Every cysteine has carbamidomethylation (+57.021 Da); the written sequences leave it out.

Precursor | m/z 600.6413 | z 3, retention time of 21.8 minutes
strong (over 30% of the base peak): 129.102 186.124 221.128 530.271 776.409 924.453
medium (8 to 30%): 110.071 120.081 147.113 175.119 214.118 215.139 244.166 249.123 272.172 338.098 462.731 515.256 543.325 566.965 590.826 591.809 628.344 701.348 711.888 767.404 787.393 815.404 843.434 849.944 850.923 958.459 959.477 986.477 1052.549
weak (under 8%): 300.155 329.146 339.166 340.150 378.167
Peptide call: VAEVLNDPENMEKRR
Confidence: probable
Alternative assignments: none found
Mods: none
Error: +1.4 ppm
Explained intensity: 13%
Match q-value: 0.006
Order not fixed by the main ion series: L5-D7, P8-R14
Fragment matches: {"y1": 175.119, "b3": 300.155, "y8 2+": 530.271, "y11 2+": 701.348, "y13 2+": 815.404, "y14 2+": 850.923}

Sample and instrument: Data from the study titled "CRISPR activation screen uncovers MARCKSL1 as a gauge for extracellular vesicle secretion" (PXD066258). The sample originates from Homo sapiens. Digestion of the proteins employed trypsin. Method used for fragmentation: HCD.